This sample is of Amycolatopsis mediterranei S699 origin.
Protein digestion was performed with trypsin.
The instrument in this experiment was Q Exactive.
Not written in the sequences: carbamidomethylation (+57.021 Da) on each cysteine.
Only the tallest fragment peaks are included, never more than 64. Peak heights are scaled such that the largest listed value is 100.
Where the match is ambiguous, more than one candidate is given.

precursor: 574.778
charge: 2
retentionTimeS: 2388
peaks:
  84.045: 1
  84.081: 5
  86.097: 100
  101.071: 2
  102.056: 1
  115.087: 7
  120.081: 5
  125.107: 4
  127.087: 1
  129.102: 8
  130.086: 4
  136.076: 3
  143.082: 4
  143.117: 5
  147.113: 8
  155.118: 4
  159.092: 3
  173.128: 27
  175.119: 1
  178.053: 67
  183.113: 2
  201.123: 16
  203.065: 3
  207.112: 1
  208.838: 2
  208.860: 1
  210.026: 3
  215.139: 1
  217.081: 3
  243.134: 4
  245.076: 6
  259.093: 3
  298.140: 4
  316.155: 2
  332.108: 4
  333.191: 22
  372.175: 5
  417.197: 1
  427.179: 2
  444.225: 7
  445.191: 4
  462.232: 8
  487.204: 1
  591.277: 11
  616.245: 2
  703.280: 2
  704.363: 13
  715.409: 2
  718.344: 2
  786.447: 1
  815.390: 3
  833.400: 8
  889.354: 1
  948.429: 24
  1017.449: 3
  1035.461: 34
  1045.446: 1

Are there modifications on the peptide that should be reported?
No, none.

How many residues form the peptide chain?
A total of 9 residues.

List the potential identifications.
* LSDELEEWK - firm

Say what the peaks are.
86.097 (imm. L/I) | 1035.461 (y8) | 173.128 (a2) | 948.429 (y7) | 333.191 (y2) | 201.123 (b2) | 704.363 (y5) | 591.277 (y4) | 833.400 (y6) | 129.102 (y1-H2O) | 462.232 (y3) | 147.113 (y1) | 444.225 (y3-H2O) | 245.076 (int. DE) | 84.081 (imm. K-NH3) | 372.175 (int. ELE) | 243.134 (int. EL) | 332.108 (int. SDE) | 298.140 (b3-H2O) | 445.191 (b4) | 130.086 (y1-NH3) | 1017.449 (y8-H2O) | 159.092 (imm. W) | 259.093 (int. EE) | 203.065 (int. SD) | 815.390 (y6-H2O) | 217.081 (int. DE-CO) | 316.155 (b3) | 183.113 (b2-H2O) | 427.179 (b4-H2O) | 487.204 (int. DELE) | 102.056 (imm. E) | 417.197 (a4) | 84.045 (imm. E-H2O) | 215.139 (int. EL-CO)

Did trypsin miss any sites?
No.

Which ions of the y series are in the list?
y1, y2, y3, y4, y5, y6, y7 and y8.

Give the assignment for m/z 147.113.
m/z: 147.113 | Ion: y1 | Description: the last residue (K), charge 1+

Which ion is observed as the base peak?
m/z 86.097 = imm. L/I; the immonium ion of leucine or isoleucine.